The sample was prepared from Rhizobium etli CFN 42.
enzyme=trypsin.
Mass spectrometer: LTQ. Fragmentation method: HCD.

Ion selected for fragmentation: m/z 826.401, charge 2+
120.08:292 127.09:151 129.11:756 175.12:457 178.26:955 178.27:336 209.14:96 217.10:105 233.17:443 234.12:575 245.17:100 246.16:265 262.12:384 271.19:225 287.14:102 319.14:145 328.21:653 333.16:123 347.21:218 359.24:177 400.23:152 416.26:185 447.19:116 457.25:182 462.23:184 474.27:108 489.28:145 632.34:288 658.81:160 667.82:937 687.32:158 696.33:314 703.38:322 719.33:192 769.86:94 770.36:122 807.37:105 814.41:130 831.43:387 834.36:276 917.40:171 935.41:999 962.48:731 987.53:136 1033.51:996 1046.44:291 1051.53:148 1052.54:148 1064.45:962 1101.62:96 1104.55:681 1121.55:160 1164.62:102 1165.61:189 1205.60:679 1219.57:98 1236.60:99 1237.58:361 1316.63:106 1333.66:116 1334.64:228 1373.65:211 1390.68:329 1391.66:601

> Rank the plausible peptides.
NFGQTAAMQAGIDTAR
Match confidence: 99%
Alternative assignments: nothing close

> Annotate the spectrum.
175.12 -> y1, 246.16 -> y2, 347.21 -> y3, 462.23 -> y4, 632.34 -> y6, 703.38 -> y7, 831.43 -> y8, 962.48 -> y9, 1033.51 -> y10, 1104.55 -> y11, 1205.60 -> y12, 1333.66 -> y13, 1390.68 -> y14, 262.12 -> b2, 319.14 -> b3, 814.41 -> y8-NH3, 1316.63 -> y13-NH3, 658.81 -> y13-NH3++, 1373.65 -> y14-NH3, 234.12 -> a2, 287.14 -> int GQT, 333.16 -> int FGQ, 120.08 -> imm F